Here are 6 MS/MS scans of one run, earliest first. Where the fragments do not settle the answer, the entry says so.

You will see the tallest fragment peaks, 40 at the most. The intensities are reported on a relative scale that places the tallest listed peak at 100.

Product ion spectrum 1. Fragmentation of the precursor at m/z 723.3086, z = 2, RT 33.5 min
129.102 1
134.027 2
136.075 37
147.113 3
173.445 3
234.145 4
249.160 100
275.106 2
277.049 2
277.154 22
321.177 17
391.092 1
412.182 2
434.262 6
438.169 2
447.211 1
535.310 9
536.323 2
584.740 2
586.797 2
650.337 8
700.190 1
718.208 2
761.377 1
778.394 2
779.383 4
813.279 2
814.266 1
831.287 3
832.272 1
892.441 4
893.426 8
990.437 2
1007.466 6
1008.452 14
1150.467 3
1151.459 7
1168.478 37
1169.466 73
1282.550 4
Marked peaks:
m/z 129.102: y1-18
m/z 136.075: immonium Y
m/z 147.113: y1
m/z 234.145: y2
m/z 249.160: a2
m/z 275.106: int IC(+58.01)
m/z 277.049: int C(+58.01)D
m/z 277.154: b2
m/z 321.177: y3
m/z 434.262: y4
m/z 438.169: b3
m/z 447.211: y8^2
m/z 535.310: y5
m/z 650.337: y6
m/z 761.377: y7-17
m/z 778.394: y7
m/z 893.426: y8
m/z 990.437: y9-18
m/z 1008.452: y9
m/z 1151.459: y10-18
m/z 1169.466: y10
m/z 1282.550: y11
Putative IDs:
* YIC(+58.01)DN(+0.98)QDTISSK - 0.85
* YIC(+58.01)DNQ(+0.98)DTISSK - 0.10
These differ only in where the modification sits.
Formula: C59H92N14O26S; Monoisotopic mass: 1444.6028 Da; Precursor mass error: -0.1 ppm; From protein: Albumin (ALB, P02769); Location: 286-297; Taxon: Bos taurus

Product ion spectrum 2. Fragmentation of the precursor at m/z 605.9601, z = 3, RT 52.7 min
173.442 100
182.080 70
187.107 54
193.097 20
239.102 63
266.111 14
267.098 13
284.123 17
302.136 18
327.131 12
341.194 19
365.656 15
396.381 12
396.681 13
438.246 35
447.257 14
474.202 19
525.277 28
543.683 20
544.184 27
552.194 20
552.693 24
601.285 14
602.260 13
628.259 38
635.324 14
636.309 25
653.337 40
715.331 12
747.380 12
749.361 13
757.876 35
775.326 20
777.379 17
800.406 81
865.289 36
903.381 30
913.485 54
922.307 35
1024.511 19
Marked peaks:
m/z 187.107: y2-17
m/z 284.123: b2-18
m/z 302.136: b2
m/z 327.131: int PDN
m/z 341.194: y3
m/z 438.246: y4
m/z 474.202: int PDNF
m/z 525.277: y5
m/z 602.260: int PDNFQ
m/z 628.259: b5
m/z 635.324: y6-18
m/z 636.309: y6-17
m/z 653.337: y6
m/z 749.361: y13-17^2
m/z 757.876: y13^2
m/z 775.326: b6
m/z 800.406: y7
m/z 903.381: b7
m/z 913.485: y8
Putative IDs:
* DK(+58.01)PDNFQLFQSPHGK - 0.75
* another sequence or form - 0.25

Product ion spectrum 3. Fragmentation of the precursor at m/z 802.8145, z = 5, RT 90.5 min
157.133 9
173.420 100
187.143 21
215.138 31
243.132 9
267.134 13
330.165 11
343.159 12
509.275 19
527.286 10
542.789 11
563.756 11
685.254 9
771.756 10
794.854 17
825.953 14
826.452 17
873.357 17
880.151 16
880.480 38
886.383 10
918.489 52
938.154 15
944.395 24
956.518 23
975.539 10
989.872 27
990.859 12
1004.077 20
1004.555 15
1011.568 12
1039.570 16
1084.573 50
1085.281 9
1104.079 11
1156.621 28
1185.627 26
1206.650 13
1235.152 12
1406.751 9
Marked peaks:
m/z 157.133: a2
m/z 330.165: int TLD
m/z 343.159: int LDGG
m/z 542.789: y10^2
m/z 825.953: y15^2
m/z 826.452: y15^2 iso1
m/z 880.480: y24^3
m/z 886.383: b9
m/z 975.539: y17^2
m/z 1039.570: y19^2
m/z 1084.573: y10
m/z 1104.079: y20^2
m/z 1185.627: y21^2
m/z 1235.152: y22^2
Putative IDs:
* AISNNEADAVTLDGGLVYEAGLK(+58.01)PNNLKPVVAEFHGTK - 0.35
* another sequence or form - 0.65

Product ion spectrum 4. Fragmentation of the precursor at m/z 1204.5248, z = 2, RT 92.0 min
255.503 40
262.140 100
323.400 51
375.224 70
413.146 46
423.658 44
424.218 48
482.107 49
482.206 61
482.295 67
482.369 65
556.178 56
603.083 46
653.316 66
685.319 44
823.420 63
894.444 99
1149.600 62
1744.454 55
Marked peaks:
m/z 262.140: y2
m/z 375.224: y3
m/z 556.178: b5-18
m/z 653.316: y5
m/z 823.420: y7
Putative IDs:
* EPAC(+58.01)DDPDTEQAALAAVDYIN(+0.98)K - 0.70
* another sequence or form - 0.30

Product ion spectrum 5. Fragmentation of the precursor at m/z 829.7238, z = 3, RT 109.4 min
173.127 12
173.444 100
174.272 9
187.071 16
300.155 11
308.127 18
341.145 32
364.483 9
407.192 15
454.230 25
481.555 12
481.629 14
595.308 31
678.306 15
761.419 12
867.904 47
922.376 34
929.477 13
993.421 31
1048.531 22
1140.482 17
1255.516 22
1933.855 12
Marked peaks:
m/z 187.071: b2
m/z 300.155: b3
m/z 308.127: y2
m/z 341.145: int PEN
m/z 407.192: y3
m/z 454.230: int IPEN
m/z 595.308: int PPLTAD
m/z 678.306: y5
m/z 867.904: y15^2
m/z 922.376: y7
m/z 929.477: b9-18
m/z 993.421: y8
m/z 1140.482: y9
m/z 1255.516: y10
Putative IDs:
* DAIPENLPPLTADFAEDK(+27.99)DVC(+58.01)K - 0.40
* another sequence or form - 0.60

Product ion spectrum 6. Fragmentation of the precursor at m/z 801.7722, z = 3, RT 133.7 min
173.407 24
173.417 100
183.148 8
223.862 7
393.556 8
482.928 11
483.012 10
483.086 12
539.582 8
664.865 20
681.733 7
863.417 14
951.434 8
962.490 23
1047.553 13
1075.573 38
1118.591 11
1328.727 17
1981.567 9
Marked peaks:
m/z 664.865: y12^2
m/z 863.417: b8
m/z 962.490: b9
m/z 1047.553: y9
m/z 1075.573: b10
m/z 1118.591: y10
m/z 1328.727: y12
Putative IDs:
* VPTAHLEDVLPLAEDITTILS(+27.99)K - 0.15
* VPTAHLEDVLPLAEDIT(+27.99)TILSK - 0.10
* VPTAHLEDVLPLAEDITT(+27.99)ILSK - 0.10
* another sequence or form - 0.65
These differ only in where the modification sits.

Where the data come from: Material from Homo sapiens was analysed. The sample was digested using trypsin. Acquisition was done on Orbitrap Fusion.